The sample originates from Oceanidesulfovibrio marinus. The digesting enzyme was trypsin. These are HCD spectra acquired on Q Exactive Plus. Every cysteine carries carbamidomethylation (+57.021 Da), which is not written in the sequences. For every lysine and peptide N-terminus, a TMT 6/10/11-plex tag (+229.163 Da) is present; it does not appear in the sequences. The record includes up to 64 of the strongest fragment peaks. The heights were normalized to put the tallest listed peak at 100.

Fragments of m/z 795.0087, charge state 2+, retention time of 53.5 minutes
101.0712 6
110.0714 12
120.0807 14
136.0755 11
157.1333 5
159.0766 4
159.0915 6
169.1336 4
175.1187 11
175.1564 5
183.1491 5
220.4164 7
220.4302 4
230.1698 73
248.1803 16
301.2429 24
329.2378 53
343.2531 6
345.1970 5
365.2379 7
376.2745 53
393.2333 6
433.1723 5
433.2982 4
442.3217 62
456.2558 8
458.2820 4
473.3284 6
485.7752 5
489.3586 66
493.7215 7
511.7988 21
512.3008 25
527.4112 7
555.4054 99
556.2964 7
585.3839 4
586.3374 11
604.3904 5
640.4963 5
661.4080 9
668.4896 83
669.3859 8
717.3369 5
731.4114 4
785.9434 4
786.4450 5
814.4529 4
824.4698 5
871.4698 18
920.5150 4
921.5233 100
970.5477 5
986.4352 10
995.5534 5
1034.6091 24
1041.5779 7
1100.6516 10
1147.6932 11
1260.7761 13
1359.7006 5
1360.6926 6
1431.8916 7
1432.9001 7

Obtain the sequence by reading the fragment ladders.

The precursor appears at m/z 795.0087 with charge 2+; its neutral mass is 1588.003 Da.

y series, C-terminal end first, starting from the mass of water plus a proton (19.018):
y1 376.2745: +357.2567 = K(+229.16)
y2 489.3586: +113.0841 = L/I
y3 604.3904: +115.0318 = D
y4 661.4080: +57.0176 = G
y5 824.4698: +163.0618 = Y
y6 921.5233: +97.0535 = P
y7 1034.6091: +113.0858 = L/I
y8 1147.6932: +113.0841 = L/I
y9 1260.7761: +113.0829 = L/I
Interval from the last y ion to the full peptide (MH+): 328.23 = V with the terminal +229.16

With a proton (1.007) as the starting point, the b ladder from the N-terminus reads:
b1 329.2378: +328.2305 = V with the terminal +229.16
b2 442.3217: +113.0839 = L/I
b3 555.4054: +113.0837 = L/I
b4 668.4896: +113.0842 = L/I
b? 1100.6516: +432.1620 = an unread stretch
Remainder from the last b ion to MH+ minus water: 470.35 = tentatively K(+229.16) + L/I, order unknown

With a calculated mass of 1588.001 Da, VLIIPYGDIK is the matched peptide. Caveat: nothing in these steps tells L from I.

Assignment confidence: 99%
Marked peaks: 921.5233 [y6] | 555.4054 [b3] | 668.4896 [b4] | 230.1698 [tag ion] | 489.3586 [y2] | 442.3217 [b2] | 329.2378 [b1] | 376.2745 [y1] | 301.2429 [a1] | 1034.6091 [y7] | 1260.7761 [y9] | 1147.6932 [y8] | 136.0755 [immonium Y] | 1100.6516 [b8] | 661.4080 [y4] | 527.4112 [a3] | 824.4698 [y5] | 433.1723 [internal-PYGD] | 640.4963 [a4] | 604.3904 [y3]